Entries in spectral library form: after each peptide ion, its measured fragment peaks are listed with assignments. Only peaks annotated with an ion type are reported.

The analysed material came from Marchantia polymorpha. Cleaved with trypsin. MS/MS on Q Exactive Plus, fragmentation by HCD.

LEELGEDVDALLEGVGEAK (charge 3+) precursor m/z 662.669
102.055 = 396 (immonium E)
129.102 = 446 (y1-H2O)
130.087 = 162 (y1-NH3)
147.113 = 263 (y1)
187.071 = 237 (int(GE))
201.087 = 260 (int(EA))
215.102 = 186 (int(DV))
215.139 = 453 (a2)
218.149 = 400 (y2)
243.133 = 685 (b2)
330.132 = 150 (int(DVD))
372.174 = 311 (b3)
404.213 = 517 (y4)
485.255 = 193 (b4)
560.304 = 1000 (y6)
671.334 = 335 (b6)
689.345 = 937 (y7)
786.340 = 269 (b7)
802.433 = 853 (y8)
915.520 = 266 (y9)
1000.435 = 339 (b9)
1071.476 = 458 (b10)
1184.545 = 228 (b11)
1315.684 = 174 (y13)
Match confidence: 0.99

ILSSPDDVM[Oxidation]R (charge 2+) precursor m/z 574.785
104.053 = 20 (immonium M)
147.076 = 27 (int(SS-CO))
157.061 = 23 (int(SS-H2O))
173.128 = 33 (int(LS-CO))
175.071 = 25 (int(SS))
175.119 = 110 (y1)
183.113 = 21 (int(LS-H2O))
185.092 = 20 (int(SP))
199.180 = 1000 (a2)
201.123 = 58 (int(LS))
227.175 = 461 (b2)
296.196 = 51 (b3-H2O)
314.207 = 69 (b3)
322.155 = 17 (y2)
342.668 = 21 (y6-CH4SO++)
357.222 = 46 (y3-CH4SO)
374.668 = 261 (y6++)
383.232 = 40 (b4-H2O)
409.183 = 41 (y7-H2O++)
418.183 = 85 (y7++)
421.224 = 78 (y3)
452.695 = 20 (y8-H2O++)
472.251 = 57 (y4-CH4SO)
536.250 = 75 (y4)
651.275 = 45 (y5)
684.332 = 224 (y6-CH4SO)
748.329 = 361 (y6)
771.362 = 89 (y7-CH4SO)
835.361 = 133 (y7)
858.395 = 642 (y8-CH4SO)
904.375 = 42 (y8-H2O)
922.393 = 839 (y8)
956.431 = 17 (b9-H2O)
971.484 = 67 (y9-CH4SO)
1035.477 = 108 (y9)
Match confidence: 0.99

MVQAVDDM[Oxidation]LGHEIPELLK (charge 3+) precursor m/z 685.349
101.071 = 230 (immonium Q)
102.055 = 32 (immonium E)
104.053 = 199 (immonium M)
110.071 = 32 (immonium H)
129.102 = 181 (y1-H2O)
130.086 = 113 (y1-NH3)
143.117 = 69 (int(AV-CO))
147.112 = 236 (y1)
171.112 = 55 (int(AV))
172.107 = 55 (int(QA-CO))
187.143 = 25 (y3++)
200.102 = 62 (int(QA))
203.120 = 1000 (a2)
215.102 = 31 (int(VD))
227.102 = 76 (int(PE))
228.133 = 91 (int(VQ))
231.115 = 252 (b2)
242.185 = 27 (y2-H2O)
260.196 = 127 (y2)
299.170 = 71 (int(VQA))
340.185 = 95 (int(EIP))
359.173 = 151 (b3)
373.279 = 73 (y3)
430.210 = 63 (b4)
518.291 = 29 (y9++)
599.374 = 329 (y5)
616.349 = 25 (y11-CH4SO++)
648.353 = 60 (y11++)
673.865 = 33 (y12-CH4SO++)
705.868 = 89 (y12++)
712.464 = 52 (y6)
731.381 = 80 (y13-CH4SO++)
754.372 = 25 (y13-H2O++)
763.379 = 278 (y13++)
780.914 = 79 (y14-CH4SO++)
812.914 = 179 (y14++)
816.436 = 118 (y15-CH4SO++)
841.501 = 45 (y7)
848.431 = 259 (y15++)
880.455 = 29 (y16-CH4SO++)
880.956 = 38 (y16-CH4SO++ isotope)
903.455 = 60 (y16-H2O++)
903.949 = 216 (y16-NH3++)
912.462 = 104 (y16++)
978.564 = 54 (y8)
1035.578 = 98 (y9)
Match confidence: 0.99

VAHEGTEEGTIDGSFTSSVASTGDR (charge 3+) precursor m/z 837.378
110.072 = 125 (immonium H)
120.080 = 620 (immonium F)
158.092 = 92 (y1-NH3)
175.119 = 429 (y1)
308.168 = 100 (b3)
535.246 = 431 (y5)
606.281 = 1000 (y6)
636.291 = 363 (y13++)
648.784 = 126 (b13++)
683.300 = 195 (b14-H2O++)
705.345 = 329 (y7)
706.313 = 117 (b7-H2O)
792.380 = 468 (y8)
825.370 = 279 (a8)
853.362 = 181 (b8)
879.408 = 761 (y9)
980.460 = 732 (y10)
993.416 = 303 (b10-H2O)
1011.428 = 187 (b10)
1106.517 = 133 (b11-H2O)
1127.524 = 207 (y11)
1196.549 = 129 (y12-H2O)
1271.570 = 277 (y13)
1296.553 = 207 (b13)
1365.576 = 178 (b14-H2O)
1386.602 = 184 (y14)
Match confidence: 0.99

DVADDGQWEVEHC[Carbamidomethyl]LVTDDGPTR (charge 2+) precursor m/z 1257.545
175.119 = 62 (y1)
187.107 = 42 (a2)
215.103 = 73 (b2)
286.139 = 29 (b3)
301.116 = 16 (int(DGQ))
302.099 = 24 (int(ADD))
356.193 = 15 (y3-NH3)
359.118 = 13 (int(ADDG))
372.166 = 17 (int(GQW))
373.220 = 28 (y3)
401.165 = 32 (b4)
413.212 = 25 (y4-NH3)
416.140 = 19 (int(DDGQ))
430.240 = 1000 (y4)
516.195 = 20 (b5)
545.267 = 367 (y5)
660.295 = 85 (y6)
683.257 = 20 (b7-H2O)
701.271 = 67 (b7)
761.339 = 268 (y7)
805.368 = 26 (y14-H2O++)
860.404 = 122 (y8)
887.356 = 89 (b8)
907.405 = 100 (y15++)
962.930 = 31 (y16-NH3++)
971.439 = 24 (y16++)
973.493 = 106 (y9)
999.949 = 452 (y17++)
1016.389 = 75 (b9)
1057.459 = 187 (y18++)
1114.979 = 42 (y19++)
1115.464 = 88 (b10)
1133.518 = 220 (y10)
1150.494 = 109 (y20++)
1200.036 = 103 (y21++)
1244.501 = 38 (b11)
1248.550 = 174 (precursor-H2O++)
1249.036 = 412 (precursor-NH3++)
1270.582 = 285 (y11)
1381.568 = 93 (b12)
1382.589 = 51 (y12-NH3)
1399.625 = 224 (y12)
1498.696 = 120 (y13)
1541.593 = 47 (b13)
1610.692 = 21 (y14-NH3)
1627.728 = 109 (y14)
1654.670 = 41 (b14)
1753.748 = 108 (b15)
1813.806 = 63 (y15)
1969.838 = 109 (b17)
2084.867 = 129 (b18)
Match confidence: 0.99